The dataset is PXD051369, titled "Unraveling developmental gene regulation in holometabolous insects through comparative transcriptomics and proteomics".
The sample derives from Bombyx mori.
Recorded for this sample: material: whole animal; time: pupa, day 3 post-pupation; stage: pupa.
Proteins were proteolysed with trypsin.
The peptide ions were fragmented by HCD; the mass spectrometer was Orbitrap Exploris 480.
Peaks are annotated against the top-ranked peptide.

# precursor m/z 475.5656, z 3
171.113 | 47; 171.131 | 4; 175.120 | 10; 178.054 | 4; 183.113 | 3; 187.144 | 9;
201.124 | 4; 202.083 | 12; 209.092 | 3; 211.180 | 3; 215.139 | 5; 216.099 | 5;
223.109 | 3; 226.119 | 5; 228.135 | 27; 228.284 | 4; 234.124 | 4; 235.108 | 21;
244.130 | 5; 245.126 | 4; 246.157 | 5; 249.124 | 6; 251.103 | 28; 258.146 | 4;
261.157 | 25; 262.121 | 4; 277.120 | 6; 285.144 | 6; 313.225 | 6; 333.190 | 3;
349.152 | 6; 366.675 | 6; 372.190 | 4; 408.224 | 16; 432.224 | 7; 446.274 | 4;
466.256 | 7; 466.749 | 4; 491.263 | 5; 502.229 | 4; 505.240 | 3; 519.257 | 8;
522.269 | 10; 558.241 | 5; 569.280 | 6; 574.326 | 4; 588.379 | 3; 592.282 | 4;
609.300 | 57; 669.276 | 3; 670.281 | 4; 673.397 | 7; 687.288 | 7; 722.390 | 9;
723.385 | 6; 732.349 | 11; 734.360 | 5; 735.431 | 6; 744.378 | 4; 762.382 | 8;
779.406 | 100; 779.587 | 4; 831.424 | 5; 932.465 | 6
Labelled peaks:
175.12 → y1 +R
246.16 → y2 +A
432.22 → y4 +GE
569.28 → y5 +H
285.14 → y5^2
732.35 → y6 +Y
366.68 → y6^2
831.42 → y7 +V
932.47 → y8 +T
251.10 → a2
Potential peptides:
- DYLTTVYHGEAR 90%
PTMs: none
Formula: C63H93N17O21
Precursor error: +1.2 ppm
Explained intensity: 14%
Bond coverage: 7 of 11
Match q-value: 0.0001
Protein's organism: Bombyx mori
Precursor neutral mass: 1423.675 Da
Residues the ladder does not order: D1-T4, G9-E10
Looks chimeric with: GIGLSNFNK, 2+, precursor 475.26. Ions: b2 171.11, b3 228.14, y2 261.16, y3 408.22, y4 522.27, y5 609.30, y6 722.39, y7 779.41